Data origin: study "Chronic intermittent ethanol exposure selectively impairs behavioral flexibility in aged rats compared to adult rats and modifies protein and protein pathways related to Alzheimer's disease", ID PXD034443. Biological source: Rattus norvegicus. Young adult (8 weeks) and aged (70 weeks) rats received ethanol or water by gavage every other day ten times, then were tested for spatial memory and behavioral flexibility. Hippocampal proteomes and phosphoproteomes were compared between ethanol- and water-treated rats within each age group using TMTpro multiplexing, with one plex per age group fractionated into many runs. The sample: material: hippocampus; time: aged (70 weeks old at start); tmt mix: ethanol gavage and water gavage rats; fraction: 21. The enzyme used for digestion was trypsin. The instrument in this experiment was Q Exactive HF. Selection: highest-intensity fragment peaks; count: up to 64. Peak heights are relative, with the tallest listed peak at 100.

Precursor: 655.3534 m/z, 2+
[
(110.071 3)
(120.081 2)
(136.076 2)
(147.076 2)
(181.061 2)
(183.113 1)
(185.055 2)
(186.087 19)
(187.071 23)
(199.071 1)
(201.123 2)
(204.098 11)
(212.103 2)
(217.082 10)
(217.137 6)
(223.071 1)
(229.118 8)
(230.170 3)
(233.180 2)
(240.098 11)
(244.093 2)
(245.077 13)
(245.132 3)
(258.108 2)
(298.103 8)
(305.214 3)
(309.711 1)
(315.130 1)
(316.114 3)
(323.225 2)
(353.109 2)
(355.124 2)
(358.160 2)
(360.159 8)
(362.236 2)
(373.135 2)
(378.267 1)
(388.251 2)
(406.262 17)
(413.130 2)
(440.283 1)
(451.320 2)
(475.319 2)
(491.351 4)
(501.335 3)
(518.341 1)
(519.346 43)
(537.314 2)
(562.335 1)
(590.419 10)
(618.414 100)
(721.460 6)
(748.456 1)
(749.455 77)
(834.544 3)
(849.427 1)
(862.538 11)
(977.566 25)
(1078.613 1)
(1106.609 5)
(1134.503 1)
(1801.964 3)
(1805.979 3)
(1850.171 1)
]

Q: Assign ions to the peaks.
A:
| m/z | ion |
|---|---|
| 186.09 | y2-18 |
| 187.07 | y2-17 |
| 201.12 | LD-28 internal |
| 204.10 | y2 |
| 217.08 | DE-28 internal |
| 217.14 | ML-28 internal |
| 229.12 | LD internal |
| 240.10 | EQ-18 internal |
| 245.08 | DE internal |
| 245.13 | ML internal |
| 258.11 | EQ internal |
| 305.21 | whole tag |
| 315.13 | y3-18 |
| 316.11 | y3-17 |
| 355.12 | DEQ-18 internal |
| 358.16 | LDE internal |
| 360.16 | MLD internal |
| 373.14 | DEQ internal |
| 378.27 | a1 |
| 406.26 | b1 |
| 491.35 | a2 |
| 501.34 | b2-18 |
| 519.35 | b2 |
| 590.42 | a3 |
| 618.41 | b3 |
| 721.46 | a4 |
| 749.46 | b4 |
| 834.54 | a5 |
| 862.54 | b5 |
| 977.57 | b6 |
| 1078.61 | a7 |
| 1106.61 | b7 |

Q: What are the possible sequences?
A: [+304.2071]-TLVMLDEQG
Est. probability: 0.99

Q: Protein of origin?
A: Synaptosomal-associated protein 25 (Snap25, P60881), residues 46 to 54.

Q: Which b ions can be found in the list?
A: b1, b2, b3, b4, b5, b6 and b7.